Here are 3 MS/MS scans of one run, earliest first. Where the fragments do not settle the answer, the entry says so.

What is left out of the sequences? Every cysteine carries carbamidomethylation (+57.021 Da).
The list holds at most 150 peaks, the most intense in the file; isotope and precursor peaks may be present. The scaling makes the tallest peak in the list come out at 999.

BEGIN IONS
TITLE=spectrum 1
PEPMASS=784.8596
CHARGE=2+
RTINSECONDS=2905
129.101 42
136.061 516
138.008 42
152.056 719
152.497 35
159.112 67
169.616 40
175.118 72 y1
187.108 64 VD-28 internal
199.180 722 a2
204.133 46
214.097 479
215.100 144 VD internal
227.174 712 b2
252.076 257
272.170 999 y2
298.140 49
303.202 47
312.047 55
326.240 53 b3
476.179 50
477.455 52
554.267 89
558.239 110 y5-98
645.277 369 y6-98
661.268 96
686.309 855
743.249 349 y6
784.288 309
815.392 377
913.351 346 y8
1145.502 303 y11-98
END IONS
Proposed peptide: LLVDSQGLSGCS(+79.97)PR (prob. 0.98)
Explained intensity: 50%

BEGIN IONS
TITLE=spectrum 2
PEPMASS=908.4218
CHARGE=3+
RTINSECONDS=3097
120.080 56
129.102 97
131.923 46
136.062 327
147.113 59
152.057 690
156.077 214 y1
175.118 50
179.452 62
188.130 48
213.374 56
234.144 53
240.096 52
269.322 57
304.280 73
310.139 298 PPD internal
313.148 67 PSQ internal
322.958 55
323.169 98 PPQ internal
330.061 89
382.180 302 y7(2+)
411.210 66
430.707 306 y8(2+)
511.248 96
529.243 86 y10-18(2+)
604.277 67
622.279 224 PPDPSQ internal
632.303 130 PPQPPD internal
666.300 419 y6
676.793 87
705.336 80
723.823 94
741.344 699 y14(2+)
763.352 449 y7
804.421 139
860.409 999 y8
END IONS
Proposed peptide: ATLGPTPTT(+79.97)PPQPPDPSQPPPGPMQH (prob. 0.25); ATLGPT(+79.97)PTTPPQPPDPSQPPPGPMQH (prob. 0.20); ATLGPTPT(+79.97)TPPQPPDPSQPPPGPMQH (prob. 0.05); AT(+79.97)LGPTPTTPPQPPDPSQPPPGPMQH (prob. 0.05)

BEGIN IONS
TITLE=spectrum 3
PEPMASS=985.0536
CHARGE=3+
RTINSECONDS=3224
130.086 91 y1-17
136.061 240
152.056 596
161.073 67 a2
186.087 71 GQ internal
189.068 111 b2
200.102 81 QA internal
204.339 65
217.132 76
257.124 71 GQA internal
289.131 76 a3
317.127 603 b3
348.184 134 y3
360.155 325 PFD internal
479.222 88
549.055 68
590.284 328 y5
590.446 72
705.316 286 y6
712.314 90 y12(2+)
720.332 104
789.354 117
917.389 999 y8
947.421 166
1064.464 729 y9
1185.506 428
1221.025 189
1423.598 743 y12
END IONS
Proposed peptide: MGQAGS(+79.97)TIS(+79.97)NSHAQPFDFPDDNQNSK (prob. 0.20); MGQAGS(+79.97)TISNS(+79.97)HAQPFDFPDDNQNSK (prob. 0.20); MGQAGSTIS(+79.97)NS(+79.97)HAQPFDFPDDNQNSK (prob. 0.15); MGQAGS(+79.97)T(+79.97)ISNSHAQPFDFPDDNQNSK (prob. 0.10)

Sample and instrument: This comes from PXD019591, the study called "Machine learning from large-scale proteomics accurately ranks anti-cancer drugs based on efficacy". This one is from Homo sapiens. The peptides result from digestion with trypsin. What were the spectra measured on? Q Exactive Plus.